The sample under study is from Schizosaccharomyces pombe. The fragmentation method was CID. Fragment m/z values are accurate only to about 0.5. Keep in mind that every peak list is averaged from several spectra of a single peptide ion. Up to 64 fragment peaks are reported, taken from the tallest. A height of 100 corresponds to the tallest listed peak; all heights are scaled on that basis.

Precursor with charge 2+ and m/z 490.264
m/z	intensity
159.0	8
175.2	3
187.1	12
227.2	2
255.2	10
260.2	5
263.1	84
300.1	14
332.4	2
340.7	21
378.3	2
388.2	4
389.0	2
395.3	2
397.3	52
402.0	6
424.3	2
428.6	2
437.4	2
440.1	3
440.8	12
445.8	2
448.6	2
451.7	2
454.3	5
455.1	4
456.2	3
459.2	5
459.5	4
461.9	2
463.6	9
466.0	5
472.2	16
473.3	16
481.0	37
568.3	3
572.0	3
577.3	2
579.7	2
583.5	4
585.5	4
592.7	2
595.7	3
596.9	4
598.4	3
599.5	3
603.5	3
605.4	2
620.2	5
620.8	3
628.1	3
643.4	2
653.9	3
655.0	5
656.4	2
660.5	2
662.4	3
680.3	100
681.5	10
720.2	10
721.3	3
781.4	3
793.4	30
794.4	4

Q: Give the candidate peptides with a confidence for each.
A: SVLPTSYGR, 0.95

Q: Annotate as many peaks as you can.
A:
* 159.0 = a2+
* 175.2 = y1+
* 187.1 = b2+
* 300.1 = b3+
* 340.7 = y6++
* 395.3 = y3+
* 397.3 = b4+ or y7++
* 481.0 = precursor-H2O++
* 662.4 = y6-H2O+
* 680.3 = y6+
* 793.4 = y7+
* 794.4 = y7+ 13C